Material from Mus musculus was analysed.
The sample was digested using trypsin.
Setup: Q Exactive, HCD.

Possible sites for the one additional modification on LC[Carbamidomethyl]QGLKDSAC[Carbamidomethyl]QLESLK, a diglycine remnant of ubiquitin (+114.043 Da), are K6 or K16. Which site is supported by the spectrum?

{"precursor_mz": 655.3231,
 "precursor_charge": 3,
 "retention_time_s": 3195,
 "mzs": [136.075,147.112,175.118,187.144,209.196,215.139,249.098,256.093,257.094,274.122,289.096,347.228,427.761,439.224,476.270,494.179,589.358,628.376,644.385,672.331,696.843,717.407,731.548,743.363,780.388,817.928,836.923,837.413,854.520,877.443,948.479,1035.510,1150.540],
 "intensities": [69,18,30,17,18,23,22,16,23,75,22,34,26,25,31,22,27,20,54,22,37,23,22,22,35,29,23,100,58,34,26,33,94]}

The observation of y3 at 347.228, y7 at 877.443 and y10 at 1150.540 is consistent with K6 and inconsistent with K16. Modified at K6: LC[Carbamidomethyl]QGLK[GG]DSAC[Carbamidomethyl]QLESLK.

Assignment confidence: very strong, 99%
Fragment matches:
ion	m/z
y1	147.11
b2	274.12
int. C[Carbamidomethyl]Q	289.10
y3	347.23
y7^2+	439.22
y4	476.27
y5	589.36
y11^2+	696.84
y6	717.41
y14-18^2+	836.92
y14-17^2+	837.41
y7	877.44
y8	948.48
y9	1035.51
y10	1150.54